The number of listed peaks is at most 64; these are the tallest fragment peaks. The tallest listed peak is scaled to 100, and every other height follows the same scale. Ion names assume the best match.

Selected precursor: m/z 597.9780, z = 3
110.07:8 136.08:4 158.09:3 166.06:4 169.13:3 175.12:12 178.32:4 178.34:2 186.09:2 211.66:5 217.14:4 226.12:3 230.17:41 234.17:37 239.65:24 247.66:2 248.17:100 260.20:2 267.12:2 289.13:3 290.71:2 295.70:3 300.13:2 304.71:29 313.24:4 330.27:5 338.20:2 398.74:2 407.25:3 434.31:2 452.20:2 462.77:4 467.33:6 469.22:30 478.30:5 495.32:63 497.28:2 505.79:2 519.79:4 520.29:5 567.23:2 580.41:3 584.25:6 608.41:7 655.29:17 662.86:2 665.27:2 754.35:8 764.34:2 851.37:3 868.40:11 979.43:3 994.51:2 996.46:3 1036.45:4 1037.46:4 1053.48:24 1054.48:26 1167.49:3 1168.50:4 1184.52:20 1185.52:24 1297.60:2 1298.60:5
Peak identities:
175.12  y1
469.22  y3
584.25  y4
655.29  y5
754.35  y6
868.40  y7
996.46  y8
1053.48  y9
1184.52  y10
1297.60  y11
495.32  b2
248.17  b2^2
608.41  b3
304.71  b3^2
398.74  b5^2
462.77  b6^2
519.79  b7^2
158.09  y1-NH3
289.13  y2-NH3
452.20  y3-NH3
851.37  y7-NH3
979.43  y8-NH3
1036.45  y9-NH3
1167.49  y10-NH3
478.30  b2-NH3
239.65  b2-NH3^2
295.70  b3-H2O^2
330.27  a1
467.33  a2
580.41  a3
186.09  GQ internal
300.13  GQN internal
110.07  H immonium
136.08  Y immonium
230.17  tag ion
1037.46  y9-NH3 iso1
1054.48  y9 iso1
1168.50  y10-NH3 iso1
1185.52  y10 iso1
First choice: (tmt)-KHIMGQNVADYMR - more likely than not / K(tmt)HIMGQNVADYMR - less likely
Too few site-determining ions to place the modification firmly.
Species: Homo sapiens
Precursor neutral mass: 1790.912 Da

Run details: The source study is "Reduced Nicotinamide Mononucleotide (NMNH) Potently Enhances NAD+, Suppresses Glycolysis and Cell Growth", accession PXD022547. The specimen is from Homo sapiens. Conditions of this sample: material: cultured cells. Proteins were proteolysed with trypsin. Spectra were recorded on Orbitrap Fusion Lumos using HCD fragmentation.